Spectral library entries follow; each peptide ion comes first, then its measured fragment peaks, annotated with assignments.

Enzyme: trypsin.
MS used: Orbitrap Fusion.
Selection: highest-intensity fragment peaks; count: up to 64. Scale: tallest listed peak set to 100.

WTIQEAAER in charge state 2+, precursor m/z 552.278
pico 917.457 intens. 13 <y8>
pico 816.419 intens. 20 <y7>
pico 785.417 intens. 14
pico 749.051 intens. 5
pico 714.376 intens. 7
pico 704.330 intens. 5
pico 703.336 intens. 9 <y6>
pico 676.376 intens. 6
pico 601.291 intens. 6
pico 575.277 intens. 7 <y5>
pico 495.837 intens. 8
pico 446.235 intens. 6 <y4>
pico 401.213 intens. 6 <b3>
pico 318.181 intens. 8
pico 314.171 intens. 5
pico 288.133 intens. 5 <b2>
pico 270.123 intens. 7 <b2-H2O>
pico 253.097 intens. 5
pico 244.165 intens. 6
pico 219.113 intens. 28
pico 215.103 intens. 6
pico 201.123 intens. 16
pico 199.179 intens. 7
pico 191.117 intens. 17
pico 187.071 intens. 5
pico 185.164 intens. 8
pico 175.119 intens. 31 <y1>
pico 171.112 intens. 4
pico 159.091 intens. 34 <W immonium>
pico 158.092 intens. 4 <y1-NH3>
pico 157.133 intens. 5
pico 147.113 intens. 7
pico 143.118 intens. 8
pico 136.075 intens. 24
pico 132.080 intens. 5
pico 130.086 intens. 8
pico 130.065 intens. 9
pico 129.102 intens. 39
pico 129.066 intens. 4
pico 120.081 intens. 30
pico 110.071 intens. 4
pico 104.053 intens. 5
pico 102.055 intens. 5 <E immonium>
pico 101.071 intens. 7 <Q immonium>
pico 86.097 intens. 100 <L/I immonium>
pico 84.081 intens. 35
pico 84.045 intens. 5 <E-H2O immonium>
Assignment confidence: 99%

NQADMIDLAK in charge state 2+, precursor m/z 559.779
pico 876.440 intens. 34 <y8>
pico 830.440 intens. 8
pico 805.404 intens. 40 <y7>
pico 759.405 intens. 8
pico 748.528 intens. 8
pico 747.409 intens. 7
pico 690.382 intens. 8 <y6>
pico 589.300 intens. 16
pico 548.316 intens. 16
pico 546.220 intens. 8
pico 475.185 intens. 9 <internal DMID>
pico 446.256 intens. 32 <y4>
pico 428.732 intens. 27
pico 402.954 intens. 8
pico 400.957 intens. 7
pico 360.154 intens. 6 <internal DMI>
pico 331.232 intens. 25 <y3>
pico 318.111 intens. 6 <internal ADM>
pico 314.143 intens. 7 <b3>
pico 283.141 intens. 5
pico 280.092 intens. 18
pico 260.197 intens. 6
pico 252.095 intens. 5
pico 247.074 intens. 8 <internal DM>
pico 243.109 intens. 43 <b2>
pico 238.082 intens. 8
pico 235.106 intens. 8
pico 226.080 intens. 51 <b2-NH3>
pico 218.149 intens. 26 <y2>
pico 209.054 intens. 21
pico 207.111 intens. 5
pico 201.122 intens. 6 <y2-NH3>
pico 199.180 intens. 6
pico 187.071 intens. 5 <internal AD>
pico 185.163 intens. 8
pico 181.060 intens. 6
pico 175.119 intens. 7
pico 173.127 intens. 6
pico 171.112 intens. 5
pico 157.133 intens. 5
pico 155.081 intens. 16
pico 147.112 intens. 45 <y1>
pico 144.062 intens. 35
pico 136.075 intens. 8
pico 132.076 intens. 100
pico 130.086 intens. 26 <y1-NH3>
pico 129.102 intens. 42 <y1-H2O>
pico 127.087 intens. 5
pico 122.081 intens. 62
pico 120.081 intens. 20
pico 115.050 intens. 9
pico 110.071 intens. 5
pico 104.053 intens. 33 <M immonium>
pico 102.055 intens. 6
pico 101.071 intens. 7 <Q immonium>
pico 92.087 intens. 17
pico 88.039 intens. 27 <D immonium>
pico 87.055 intens. 57 <a1>
pico 86.096 intens. 87 <L/I immonium>
pico 84.081 intens. 23 <K-NH3 immonium>
pico 84.045 intens. 20 <Q-NH3 immonium>
Assignment confidence: 99%

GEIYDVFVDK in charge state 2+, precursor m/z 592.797
pico 885.426 intens. 7 <y7>
pico 748.556 intens. 11
pico 508.274 intens. 5 <y4>
pico 378.164 intens. 5 <internal YDV>
pico 361.206 intens. 6 <y3>
pico 262.138 intens. 6 <y2>
pico 215.103 intens. 5 <internal DV>
pico 199.180 intens. 6
pico 187.071 intens. 8 <b2>
pico 175.119 intens. 9
pico 159.076 intens. 6 <a2>
pico 147.112 intens. 7 <y1>
pico 143.118 intens. 8
pico 141.065 intens. 6
pico 136.075 intens. 18 <Y immonium>
pico 130.086 intens. 5 <y1-NH3>
pico 129.102 intens. 8 <y1-H2O>
pico 123.188 intens. 5
pico 120.081 intens. 23 <F immonium>
pico 92.087 intens. 12
pico 86.097 intens. 100 <L/I immonium>
pico 84.081 intens. 7 <K-NH3 immonium>
pico 84.045 intens. 6 <E-H2O immonium>
Assignment confidence: 99%

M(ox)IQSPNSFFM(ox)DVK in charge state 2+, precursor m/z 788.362
pico 1298.584 intens. 9 <y11-NH3>
pico 1234.586 intens. 8
pico 1187.546 intens. 19 <y10>
pico 1123.551 intens. 21
pico 1122.594 intens. 10
pico 1121.592 intens. 8
pico 1100.514 intens. 30 <y9>
pico 1037.527 intens. 11
pico 1036.518 intens. 11
pico 1034.552 intens. 19
pico 1003.465 intens. 8 <y8>
pico 836.463 intens. 7
pico 644.357 intens. 31
pico 643.326 intens. 19
pico 620.333 intens. 7
pico 579.324 intens. 8
pico 508.244 intens. 17 <y4>
pico 389.184 intens. 43 <b3>
pico 385.170 intens. 6
pico 357.177 intens. 5
pico 343.161 intens. 9
pico 325.187 intens. 18 <b3-CH4SO>
pico 325.152 intens. 20
pico 261.126 intens. 32 <b2>
pico 246.181 intens. 8 <y2>
pico 242.150 intens. 6 <internal IQ>
pico 233.131 intens. 100 <a2>
pico 229.118 intens. 8
pico 228.135 intens. 9
pico 227.105 intens. 5
pico 212.103 intens. 5 <internal PN>
pico 211.106 intens. 6
pico 201.125 intens. 9
pico 200.139 intens. 7
pico 197.128 intens. 7 <b2-CH4SO>
pico 185.165 intens. 8
pico 183.113 intens. 8
pico 175.119 intens. 9
pico 171.112 intens. 6
pico 169.133 intens. 38
pico 165.978 intens. 5
pico 157.132 intens. 4
pico 147.113 intens. 20 <y1>
pico 141.102 intens. 6
pico 136.076 intens. 18
pico 130.086 intens. 8 <y1-NH3>
pico 129.102 intens. 20 <y1-H2O>
pico 124.112 intens. 4
pico 122.081 intens. 5
pico 120.081 intens. 19 <F immonium>
pico 110.071 intens. 6
Assignment confidence: 99%